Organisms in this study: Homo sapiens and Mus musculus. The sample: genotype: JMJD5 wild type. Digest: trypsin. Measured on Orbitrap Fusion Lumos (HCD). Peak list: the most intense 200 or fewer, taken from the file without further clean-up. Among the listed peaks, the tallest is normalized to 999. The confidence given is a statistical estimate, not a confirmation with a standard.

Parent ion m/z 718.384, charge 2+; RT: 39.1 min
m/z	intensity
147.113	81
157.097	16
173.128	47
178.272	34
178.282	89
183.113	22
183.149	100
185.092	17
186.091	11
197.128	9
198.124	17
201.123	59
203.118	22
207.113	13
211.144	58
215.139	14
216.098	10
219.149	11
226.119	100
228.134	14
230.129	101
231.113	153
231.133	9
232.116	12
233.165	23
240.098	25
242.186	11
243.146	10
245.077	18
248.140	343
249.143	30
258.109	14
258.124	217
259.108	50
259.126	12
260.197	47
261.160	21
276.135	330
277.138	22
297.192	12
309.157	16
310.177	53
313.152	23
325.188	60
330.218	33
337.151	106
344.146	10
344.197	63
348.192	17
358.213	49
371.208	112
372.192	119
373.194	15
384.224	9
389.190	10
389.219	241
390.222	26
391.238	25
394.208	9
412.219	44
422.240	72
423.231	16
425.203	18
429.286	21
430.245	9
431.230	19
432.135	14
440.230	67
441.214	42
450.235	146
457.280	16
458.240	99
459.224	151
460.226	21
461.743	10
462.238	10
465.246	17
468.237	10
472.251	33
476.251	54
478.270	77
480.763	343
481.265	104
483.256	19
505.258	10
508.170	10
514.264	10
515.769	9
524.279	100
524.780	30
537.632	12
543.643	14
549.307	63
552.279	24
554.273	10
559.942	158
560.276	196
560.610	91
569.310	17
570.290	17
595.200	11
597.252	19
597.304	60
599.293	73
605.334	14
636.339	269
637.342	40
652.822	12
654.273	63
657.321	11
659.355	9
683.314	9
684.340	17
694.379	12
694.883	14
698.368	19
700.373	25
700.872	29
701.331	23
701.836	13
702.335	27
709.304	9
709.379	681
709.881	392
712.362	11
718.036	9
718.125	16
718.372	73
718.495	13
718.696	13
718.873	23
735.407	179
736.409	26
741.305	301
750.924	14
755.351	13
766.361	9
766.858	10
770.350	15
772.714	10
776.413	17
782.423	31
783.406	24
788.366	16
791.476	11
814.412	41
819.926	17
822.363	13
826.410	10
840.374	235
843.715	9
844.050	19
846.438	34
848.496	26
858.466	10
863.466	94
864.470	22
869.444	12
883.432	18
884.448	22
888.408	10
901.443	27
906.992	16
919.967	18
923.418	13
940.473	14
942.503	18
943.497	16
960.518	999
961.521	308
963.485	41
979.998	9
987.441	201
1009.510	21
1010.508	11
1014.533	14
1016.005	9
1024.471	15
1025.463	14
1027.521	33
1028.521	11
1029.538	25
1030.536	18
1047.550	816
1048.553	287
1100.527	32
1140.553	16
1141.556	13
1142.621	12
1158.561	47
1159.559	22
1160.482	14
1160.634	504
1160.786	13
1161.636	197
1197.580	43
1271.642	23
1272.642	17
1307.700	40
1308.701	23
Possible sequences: {"QFISPQVSASMLK": "confident"}
Formula: C64H106N16O19S
Theoretical neutral mass: 1434.7541 Da
Matched intensity: 67%
Bond coverage: 12 of 12
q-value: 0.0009
Neutral mass: 1434.753 Da
Order not fixed by the main ion series: none
Interpreted peaks: 960.518 y9, 1047.550 y10, 709.379 prec-H2O²⁺, 1160.634 y11, 709.881 prec-H2O²⁺ M+1, 248.140 a2, 480.763 y9²⁺, 276.135 b2, 961.521 y9 M+1, 1048.553 y10 M+1, 636.339 y6, 389.219 b3, 258.124 b2-H2O, 1161.636 y11 M+1, 735.407 y7, 459.224 b4-NH3, 372.192 b3-NH3, 371.208 b3-H2O, 481.265 y9²⁺ M+1, 226.119 PQ internal, 524.279 y10²⁺, 458.240 b4-H2O, 863.466 y8, 147.113 y1, 478.270 y4, 549.307 y5, 325.188 PQV internal, 201.123 IS internal, 476.251 b4, 259.108 b2-NH3, 1158.561 b11-H2O, 260.197 y2, 173.128 IS-CO internal, 412.219 SPQV internal, 637.342 y6 M+1, 1307.700 y12, 846.438 y8-NH3, 1027.521 b10-H2O, 472.251 y9-NH3²⁺, 782.423 b7-H2O, 249.143 a2 M+1, 524.780 y10²⁺ M+1, 390.222 b3 M+1, 736.409 y7 M+1, 1029.538 y10-H2O, 391.238 y3, 783.406 b7-NH3, 313.152 SPQ internal, 1308.701 y12 M+1, 1271.642 b12-H2O, 233.165 FI-CO internal, 277.138 b2 M+1, 1159.559 b11-H2O M+1, 864.470 y8 M+1, 183.113 IS-H2O internal, 261.160 FI internal, 460.226 b4-NH3 M+1, 483.256 PQVSA internal, 942.503 y9-H2O, 1030.536 y10-H2O M+1, 198.124 PQ-CO internal, 684.340 b6-NH3, 348.192 FIS internal, 1272.642 b12-H2O M+1, 185.092 SP internal, 570.290 PQVSAS internal, 157.097 SP-CO internal, 423.231 y8-H2O²⁺, 373.194 b3-NH3 M+1, 228.134 QV internal, 259.126 b2-H2O M+1, 1142.621 y11-H2O, 869.444 b8-H2O, 1028.521 b10-H2O M+1, 242.186 y2-H2O, 515.769 y10-NH3²⁺